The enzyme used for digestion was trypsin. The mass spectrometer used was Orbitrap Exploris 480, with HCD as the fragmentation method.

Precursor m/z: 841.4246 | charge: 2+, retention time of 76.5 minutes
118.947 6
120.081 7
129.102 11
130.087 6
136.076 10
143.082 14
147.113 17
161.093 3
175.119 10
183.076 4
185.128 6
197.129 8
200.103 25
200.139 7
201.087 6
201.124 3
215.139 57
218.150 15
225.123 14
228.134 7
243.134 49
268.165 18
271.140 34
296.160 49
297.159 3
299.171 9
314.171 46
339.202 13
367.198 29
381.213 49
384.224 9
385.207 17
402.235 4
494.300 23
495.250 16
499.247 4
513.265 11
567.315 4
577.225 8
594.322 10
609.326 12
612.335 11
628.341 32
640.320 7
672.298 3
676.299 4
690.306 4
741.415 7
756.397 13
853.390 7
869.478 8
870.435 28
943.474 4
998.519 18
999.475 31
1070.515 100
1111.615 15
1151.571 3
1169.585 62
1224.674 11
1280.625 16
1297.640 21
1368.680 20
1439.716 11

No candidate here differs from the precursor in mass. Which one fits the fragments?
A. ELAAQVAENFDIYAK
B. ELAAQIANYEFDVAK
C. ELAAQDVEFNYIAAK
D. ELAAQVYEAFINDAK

A, sequence ELAAQVAENFDIYAK. Matched b and y ion counts: 18 for A, 10 for B, 10 for C and 12 for D.

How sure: 0.99
Fragment assignments:
  1070.515 y9
  1169.585 y10
  215.139 a2
  296.160 b3-H2O
  381.213 y3
  243.134 b2
  314.171 b3
  271.140 AAQ internal
  999.475 y8
  367.198 b4-H2O
  870.435 y7
  200.103 AQ internal
  494.300 y4
  1297.640 y11
  1368.680 y12
  385.207 b4
  147.113 y1
  495.250 b5-H2O
  1280.625 y11-NH3
  218.150 y2
  143.082 AA internal
  225.123 b2-H2O
  756.397 y6
  609.326 y5
  129.102 y1-H2O
  1439.716 y13
  612.335 b6
  513.265 b5
  594.322 b6-H2O
  136.076 immonium Y
  384.224 LAAQ internal
  299.171 AQV internal
  120.081 immonium F
  200.139 y2-H2O
  228.134 QV internal
  640.320 y11-H2O^2+
  130.087 y1-NH3
  185.128 LA internal
  201.087 AE internal
  183.076 AE-H2O internal
  1151.571 y10-H2O
  201.124 y2-NH3